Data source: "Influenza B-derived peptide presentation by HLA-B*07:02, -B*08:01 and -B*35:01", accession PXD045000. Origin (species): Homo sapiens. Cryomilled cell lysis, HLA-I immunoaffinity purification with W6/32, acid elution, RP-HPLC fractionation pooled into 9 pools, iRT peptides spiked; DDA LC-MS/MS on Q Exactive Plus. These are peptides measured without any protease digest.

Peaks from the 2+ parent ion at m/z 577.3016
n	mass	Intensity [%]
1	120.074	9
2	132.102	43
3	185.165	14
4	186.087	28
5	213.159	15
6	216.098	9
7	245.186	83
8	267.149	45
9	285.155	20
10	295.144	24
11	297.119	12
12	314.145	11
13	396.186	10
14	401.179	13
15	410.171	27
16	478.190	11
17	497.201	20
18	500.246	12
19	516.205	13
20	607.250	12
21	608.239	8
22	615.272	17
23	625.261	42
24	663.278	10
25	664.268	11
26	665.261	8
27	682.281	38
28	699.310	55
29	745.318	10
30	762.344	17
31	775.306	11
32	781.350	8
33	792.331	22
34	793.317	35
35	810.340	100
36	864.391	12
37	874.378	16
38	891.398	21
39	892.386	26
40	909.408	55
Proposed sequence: FFDSQGQVLL [almost certain]
Mass error: +6.2 ppm
Cleavages seen: 8 of 9
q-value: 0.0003
From protein: Neurofibromin (NF1, P21359)
Organism: Homo sapiens
Stretches of unproven order: none
Interpreted peaks: 132.102 = y1, 245.186 = y2, 295.144 = b2, 410.171 = b3, 497.201 = b4, 625.261 = b5, 682.281 = b6, 810.340 = b7, 909.408 = b8, 607.250 = b5-H2O, 608.239 = b5-NH3, 664.268 = b6-H2O, 665.261 = b6-NH3, 792.331 = b7-H2O, 793.317 = b7-NH3, 891.398 = b8-H2O, 892.386 = b8-NH3, 267.149 = a2, 185.165 = int(VL-CO), 186.087 = int(QG), 213.159 = int(VL), 216.098 = int(SQ), 285.155 = int(GQV), 314.145 = int(QGQ), 401.179 = int(SQGQ), 478.190 = int(FDSQ)